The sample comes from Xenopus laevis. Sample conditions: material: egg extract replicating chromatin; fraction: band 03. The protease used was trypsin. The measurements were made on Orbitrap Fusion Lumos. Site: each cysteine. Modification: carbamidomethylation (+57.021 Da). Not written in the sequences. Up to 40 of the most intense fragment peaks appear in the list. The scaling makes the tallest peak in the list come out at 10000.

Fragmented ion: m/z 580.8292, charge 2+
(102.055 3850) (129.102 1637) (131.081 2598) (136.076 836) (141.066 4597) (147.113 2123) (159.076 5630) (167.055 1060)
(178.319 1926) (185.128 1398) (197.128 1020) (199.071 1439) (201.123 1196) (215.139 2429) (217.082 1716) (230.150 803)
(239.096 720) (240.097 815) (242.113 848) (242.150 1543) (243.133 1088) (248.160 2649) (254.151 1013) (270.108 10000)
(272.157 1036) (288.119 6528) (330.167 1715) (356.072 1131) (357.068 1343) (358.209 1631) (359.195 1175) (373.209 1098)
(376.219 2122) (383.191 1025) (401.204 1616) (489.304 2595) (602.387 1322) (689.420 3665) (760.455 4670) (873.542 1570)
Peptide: ASELASIIQTK
Chance of being right: 99%
Modified residues: none; Chemical formula: C50H89N13O18; Calculated monoisotopic mass: 1159.6449 Da; Intensity explained: 87%; Cleavages seen: 9 of 10; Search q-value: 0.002; Order not fixed by the main ion series: A1-S2
Assignments:
- E immonium, 102.06
- y1-H2O, 129.10
- a2, 131.08
- b2-H2O, 141.07
- y1, 147.11
- b2, 159.08
- internal LA, 185.13
- internal SE-H2O, 199.07
- internal SI, 201.12
- internal EL-CO, 215.14
- internal SE, 217.08
- y2-H2O, 230.15
- internal IQ, 242.15
- internal EL, 243.13
- y2, 248.16
- b3-H2O, 270.11
- b3, 288.12
- internal SEL, 330.17
- y3-H2O, 358.21
- y3-NH3, 359.20
- a4, 373.21
- y3, 376.22
- b4-H2O, 383.19
- b4, 401.20
- y4, 489.30
- y5, 602.39
- y6, 689.42
- y7, 760.46
- y8, 873.54